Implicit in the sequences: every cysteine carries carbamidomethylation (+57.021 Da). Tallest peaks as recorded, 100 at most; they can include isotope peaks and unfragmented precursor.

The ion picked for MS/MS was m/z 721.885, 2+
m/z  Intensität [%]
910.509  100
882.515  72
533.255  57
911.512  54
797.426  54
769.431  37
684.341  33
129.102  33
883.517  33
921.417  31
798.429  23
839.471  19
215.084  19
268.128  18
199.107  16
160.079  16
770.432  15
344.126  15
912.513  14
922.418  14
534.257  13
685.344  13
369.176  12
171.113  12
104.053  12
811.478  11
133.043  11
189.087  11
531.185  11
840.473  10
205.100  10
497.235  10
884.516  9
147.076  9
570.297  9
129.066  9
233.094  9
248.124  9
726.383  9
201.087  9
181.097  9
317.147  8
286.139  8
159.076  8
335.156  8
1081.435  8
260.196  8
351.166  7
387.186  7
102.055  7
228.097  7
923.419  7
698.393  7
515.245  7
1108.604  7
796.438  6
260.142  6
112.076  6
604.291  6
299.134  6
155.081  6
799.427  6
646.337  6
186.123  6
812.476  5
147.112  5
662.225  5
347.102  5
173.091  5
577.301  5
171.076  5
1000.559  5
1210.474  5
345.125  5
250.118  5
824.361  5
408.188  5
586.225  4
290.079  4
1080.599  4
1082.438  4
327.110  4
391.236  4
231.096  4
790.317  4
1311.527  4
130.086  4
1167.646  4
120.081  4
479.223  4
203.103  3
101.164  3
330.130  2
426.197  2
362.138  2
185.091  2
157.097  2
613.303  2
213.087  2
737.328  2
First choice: ARAAAENIIPTSTGA
ID confidence: very strong, 99%
Other possibilities: n/a
Cleavages seen: 7 of 14
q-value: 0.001
Observed mass: 1441.755 Da
Peptide ends: one end was not made by the enzyme
Peak annotations:
102.055 imm(E)
129.066 y2-H2O
147.076 y2
248.124 y3
268.128 int. PTS-H2O
286.139 int. PTS
317.147 y4-H2O
335.156 y4
387.186 int. PTST
515.245 y6-H2O
533.255 y6
534.257 y6 M+1
570.297 b6
646.337 y7
684.341 b7
685.344 b7 M+1
769.431 a8
770.432 a8 M+1
797.426 b8
798.429 b8 M+1
799.427 b8 M+2
882.515 a9
883.517 a9 M+1
884.516 a9 M+2
910.509 b9
911.512 b9 M+1
912.513 b9 M+2
1108.604 b11

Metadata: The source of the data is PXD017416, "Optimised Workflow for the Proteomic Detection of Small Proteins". Taxon: Bacillus subtilis subsp. subtilis str. 168. Sample conditions: strain: 168 trp+; material: cells (intracellular proteins); extract: Lys-C digest; method: Q Exactive, HCD. Precursors were fragmented using HCD.